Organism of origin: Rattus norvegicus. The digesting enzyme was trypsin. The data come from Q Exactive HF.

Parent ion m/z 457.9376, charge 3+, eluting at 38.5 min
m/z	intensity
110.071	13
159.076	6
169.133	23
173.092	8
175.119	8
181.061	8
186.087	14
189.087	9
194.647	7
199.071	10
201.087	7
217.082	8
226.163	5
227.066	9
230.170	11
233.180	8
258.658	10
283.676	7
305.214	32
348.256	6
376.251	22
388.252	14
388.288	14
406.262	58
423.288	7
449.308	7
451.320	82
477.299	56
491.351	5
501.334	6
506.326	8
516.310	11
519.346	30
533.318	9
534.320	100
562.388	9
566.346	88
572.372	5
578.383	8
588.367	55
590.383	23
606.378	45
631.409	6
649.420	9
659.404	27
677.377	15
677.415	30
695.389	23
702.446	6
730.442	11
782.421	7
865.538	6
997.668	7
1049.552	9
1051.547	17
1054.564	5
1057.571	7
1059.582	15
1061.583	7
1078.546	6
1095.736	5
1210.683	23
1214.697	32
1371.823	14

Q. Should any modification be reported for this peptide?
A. Yes. To report: a TMTpro tag on the N-terminus and a TMTpro tag on K7.

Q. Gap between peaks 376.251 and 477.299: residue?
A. The distance between the peaks is 101.048, which fits the residue mass of threonine (T), 101.048.

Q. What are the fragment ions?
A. y1++ 226.163 | y2++ 283.676 | whole tag 305.214 | a1 348.256 | b1 376.251 | a2 449.308 | y1 451.320 | b2 477.299 | a3 562.388 | y2 566.346 | b3-H2O 572.372 | b3 590.383 | a4 649.420 | b4-H2O 659.404 | y3-H2O 677.377 | b4 677.415 | y3 695.389 | y4 782.421

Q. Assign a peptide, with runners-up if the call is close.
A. [+304.2071]-ATLSEDK[+304.2071]
Assignment confidence: 99%